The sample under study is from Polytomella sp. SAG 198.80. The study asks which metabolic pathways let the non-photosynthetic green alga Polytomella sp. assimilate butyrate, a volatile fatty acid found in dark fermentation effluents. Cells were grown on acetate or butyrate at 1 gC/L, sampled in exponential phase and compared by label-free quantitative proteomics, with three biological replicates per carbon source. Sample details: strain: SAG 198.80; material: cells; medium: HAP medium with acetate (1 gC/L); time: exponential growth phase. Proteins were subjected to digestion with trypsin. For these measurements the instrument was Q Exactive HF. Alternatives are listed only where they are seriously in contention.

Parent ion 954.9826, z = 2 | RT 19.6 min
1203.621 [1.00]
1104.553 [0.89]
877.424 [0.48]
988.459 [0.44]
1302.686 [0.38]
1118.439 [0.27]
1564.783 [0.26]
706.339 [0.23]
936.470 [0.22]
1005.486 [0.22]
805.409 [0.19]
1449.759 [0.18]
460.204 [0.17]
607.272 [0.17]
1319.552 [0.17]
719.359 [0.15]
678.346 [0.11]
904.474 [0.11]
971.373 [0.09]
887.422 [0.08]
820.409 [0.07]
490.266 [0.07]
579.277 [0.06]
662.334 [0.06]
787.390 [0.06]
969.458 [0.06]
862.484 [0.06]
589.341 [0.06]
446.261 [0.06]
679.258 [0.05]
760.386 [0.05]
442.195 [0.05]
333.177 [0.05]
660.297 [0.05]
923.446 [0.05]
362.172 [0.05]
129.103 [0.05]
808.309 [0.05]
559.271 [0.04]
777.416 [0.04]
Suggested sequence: SEKDFVVVQGTGSEIDAK, very high
Molecular formula: C82H133N21O31
Monoisotopic mass: 1907.9476 Da
Explained intensity: 81%
Cleavages seen: 12 of 17
Source protein: Phosphate acetyltransferase (PPAR00522_LOCUS16379, A0A7S0VCB8)
Location: 124-141
Order not fixed by the main ion series: S1-K3, S13-E14, D16-K18
Assigned peaks:
m/z 333.18: y3 +DAK
m/z 446.26: y4 +I
m/z 662.33: y6 +SE
m/z 719.36: y7 +G
m/z 820.41: y8 +T
m/z 877.42: y9 +G
m/z 1005.49: y10 +Q
m/z 1104.55: y11 +V
m/z 1203.62: y12 +V
m/z 1302.69: y13 +V
m/z 1449.76: y14 +F
m/z 1564.78: y15 +D
m/z 460.20: b4
m/z 607.27: b5 +F
m/z 706.34: b6 +V
m/z 805.41: b7 +V
m/z 904.47: b8 +V
m/z 129.10: y1-H2O
m/z 988.46: y10-NH3
m/z 442.20: b4-H2O
m/z 579.28: a5
m/z 678.35: a6
m/z 777.42: a7
m/z 362.17: internal-DFV
m/z 490.27: internal-KDFV